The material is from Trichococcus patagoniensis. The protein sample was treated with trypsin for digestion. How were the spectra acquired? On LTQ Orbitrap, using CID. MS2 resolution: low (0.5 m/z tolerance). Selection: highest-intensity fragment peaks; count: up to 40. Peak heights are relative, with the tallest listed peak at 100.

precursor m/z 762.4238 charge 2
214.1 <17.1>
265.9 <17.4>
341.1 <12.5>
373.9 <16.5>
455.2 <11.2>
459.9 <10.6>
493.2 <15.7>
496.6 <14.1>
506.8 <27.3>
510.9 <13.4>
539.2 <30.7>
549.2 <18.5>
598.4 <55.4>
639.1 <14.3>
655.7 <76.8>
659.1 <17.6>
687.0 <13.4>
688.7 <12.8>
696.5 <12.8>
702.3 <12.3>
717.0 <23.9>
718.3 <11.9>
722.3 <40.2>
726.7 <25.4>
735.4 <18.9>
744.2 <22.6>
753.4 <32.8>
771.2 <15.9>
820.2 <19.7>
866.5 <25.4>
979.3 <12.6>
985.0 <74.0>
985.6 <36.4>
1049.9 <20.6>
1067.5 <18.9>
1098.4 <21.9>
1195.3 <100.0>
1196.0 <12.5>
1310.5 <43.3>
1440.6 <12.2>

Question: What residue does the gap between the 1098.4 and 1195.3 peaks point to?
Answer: Between the peaks lies a gap of 96.9, matching proline (P), for which the residue mass is 97.1.

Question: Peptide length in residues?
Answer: Its length is 14 residues.

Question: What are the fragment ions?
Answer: 985.6 is y9+ | 493.2 is y9++ | 1098.4 is y10+ +L | 1195.3 is y11+ +P | 598.4 is y11++ | 1310.5 is y12+ +D | 655.7 is y12++ | 214.1 is b2+ +NV | 539.2 is b5+ +DPL | 735.4 is b7+ +PV | 866.5 is b8+ +M | 979.3 is b9+ +I | 696.5 is y13-H2O++ | 718.3 is b7-NH3+ | 753.4 is prec-H2O++

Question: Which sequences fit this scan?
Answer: {"NVDPLPVMIAQAQK": 0.90}

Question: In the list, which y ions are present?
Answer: y9, y10, y11 and y12.

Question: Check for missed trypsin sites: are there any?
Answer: There are none.